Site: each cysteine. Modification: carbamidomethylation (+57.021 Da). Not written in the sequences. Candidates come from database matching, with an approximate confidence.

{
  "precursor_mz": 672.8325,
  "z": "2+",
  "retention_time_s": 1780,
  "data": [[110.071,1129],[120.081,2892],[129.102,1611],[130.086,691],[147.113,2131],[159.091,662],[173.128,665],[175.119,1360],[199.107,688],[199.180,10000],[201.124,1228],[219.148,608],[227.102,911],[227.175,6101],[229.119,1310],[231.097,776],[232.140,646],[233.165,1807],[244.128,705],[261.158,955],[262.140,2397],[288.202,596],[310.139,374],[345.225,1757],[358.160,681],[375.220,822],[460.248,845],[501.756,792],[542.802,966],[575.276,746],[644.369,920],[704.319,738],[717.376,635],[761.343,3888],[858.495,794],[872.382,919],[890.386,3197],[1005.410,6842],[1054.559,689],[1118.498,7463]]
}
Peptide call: LIIDEGEDDLGR [0.99]
Modified residues: none | Elemental formula: C56H93N15O23 | Explained intensity: 65% | Bond coverage: 10 of 11 | Source protein: Copper chaperone for superoxide dismutase (CCS, O14618) | Protein's organism: Homo sapiens | Precursor neutral mass: 1343.650 Da
Explained peaks: 175.119 [y1], 199.180 [a2], 201.124 [int. ID-CO], 227.175 [b2], 229.119 [int. ID], 232.140 [y2], 345.225 [y3], 358.160 [int. IDE], 460.248 [y4], 575.276 [y5], 704.319 [y6], 761.343 [y7], 872.382 [y8-H2O], 890.386 [y8], 1005.410 [y9], 1118.498 [y10]

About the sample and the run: This one is from Homo sapiens. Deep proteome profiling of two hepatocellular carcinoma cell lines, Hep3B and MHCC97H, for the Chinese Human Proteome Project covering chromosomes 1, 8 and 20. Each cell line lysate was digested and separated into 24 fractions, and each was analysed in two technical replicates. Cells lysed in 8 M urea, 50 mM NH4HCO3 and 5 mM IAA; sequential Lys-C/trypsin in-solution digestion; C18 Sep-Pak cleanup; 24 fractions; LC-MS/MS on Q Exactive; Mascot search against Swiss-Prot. Sample conditions: run type: fraction series; strain: Hep3B; material: cells; health: hepatocellular carcinoma; method: Q Exactive, data-dependent LC-MS/MS; fraction: fraction 17. The fragmentation method was HCD.